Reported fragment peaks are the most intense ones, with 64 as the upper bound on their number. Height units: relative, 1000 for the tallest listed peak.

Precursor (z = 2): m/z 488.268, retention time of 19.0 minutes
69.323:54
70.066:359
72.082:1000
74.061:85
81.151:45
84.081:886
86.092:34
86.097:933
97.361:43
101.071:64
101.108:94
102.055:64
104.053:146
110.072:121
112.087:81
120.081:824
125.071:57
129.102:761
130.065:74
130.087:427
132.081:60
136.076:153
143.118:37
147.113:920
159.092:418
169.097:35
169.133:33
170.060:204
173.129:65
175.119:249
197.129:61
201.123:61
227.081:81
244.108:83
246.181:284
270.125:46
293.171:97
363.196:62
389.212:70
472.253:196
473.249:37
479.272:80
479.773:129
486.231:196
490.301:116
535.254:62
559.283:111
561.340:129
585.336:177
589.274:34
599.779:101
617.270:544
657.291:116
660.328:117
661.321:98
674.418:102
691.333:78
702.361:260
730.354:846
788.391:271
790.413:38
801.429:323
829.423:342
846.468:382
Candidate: RAEEMLVK
Reliability: 95%
Modifications: none
Monoisotopic mass: 974.5219 Da
Protein match: ABC transporter related protein (Pden_1667, A1B2M0)
Location: 135-142
Taxon: Paracoccus denitrificans
Order not fixed by the main ion series: R1-E4
Marked peaks:
y1	147.11
y2	246.18
y4	490.30
b4	486.23
b5	617.27
b6	730.35
b7	829.42
y1-H2O	129.10
y1-NH3	130.09
a5	589.27
a6	702.36
a7	801.43
imm(V)	72.08
imm(K-NH3)	84.08
imm(L/I)	86.10
imm(K)	101.11
imm(E)	102.06
imm(M)	104.05
imm(R-NH3)	112.09

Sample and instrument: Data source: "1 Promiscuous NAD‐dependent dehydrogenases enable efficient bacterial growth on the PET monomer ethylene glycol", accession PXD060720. This sample is of Paracoccus denitrificans SD1 origin. Cell pellets lysed in detergent with heat and sonication, reduced (TCEP), alkylated (iodoacetamide), SP3 cleanup and tryptic digest, C18 desalting; nanoLC C18 reversed-phase, Orbitrap, data-independent acquisition. Digestion was done with trypsin. Fragmentation: HCD; instrument: Orbitrap Exploris 480.